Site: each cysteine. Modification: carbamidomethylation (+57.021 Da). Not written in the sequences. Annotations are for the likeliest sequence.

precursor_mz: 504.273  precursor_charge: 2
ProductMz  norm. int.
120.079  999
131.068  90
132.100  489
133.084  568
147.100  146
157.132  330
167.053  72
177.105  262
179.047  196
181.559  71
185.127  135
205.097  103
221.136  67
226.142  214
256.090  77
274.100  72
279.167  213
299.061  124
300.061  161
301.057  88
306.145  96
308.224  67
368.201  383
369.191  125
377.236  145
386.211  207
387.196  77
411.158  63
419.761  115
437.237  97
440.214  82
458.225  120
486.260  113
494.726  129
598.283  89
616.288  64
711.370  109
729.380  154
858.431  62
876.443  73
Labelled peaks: y1 +L at 132.100; y2 +F at 279.167; y4 +TG at 437.237; b2 +AL at 185.127; b5 +GSE at 458.225; b8 +ITG at 729.380; b9 +F at 876.443; b5-H2O at 440.214; b8-H2O at 711.370; b9-H2O at 858.431; a2 at 157.132; GF internal at 205.097; GSE-H2O internal at 256.090; GSE internal at 274.100; TGF internal at 306.145; imm. F at 120.079
Interpretation: ALGSEITGFL
Reliability: very strong
Not ruled out: -
Mods: none | Chemical formula: C46H74N10O15 | Theoretical neutral mass: 1006.5335 Da | Protein match: Secretoglobin family 1D member 1 (SCGB1D1, O95968) | Protein positions: 26-35 | Measured neutral mass: 1006.531 Da

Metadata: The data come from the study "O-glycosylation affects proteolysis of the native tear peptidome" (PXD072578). Sample organism: Homo sapiens. Conditions of this sample: material: tear fluid; extract: endogenous peptides (10 kDa filtrate). Take into account that no protease digestion was applied to these peptides. Note that the data were acquired on Orbitrap Eclipse with HCD fragmentation.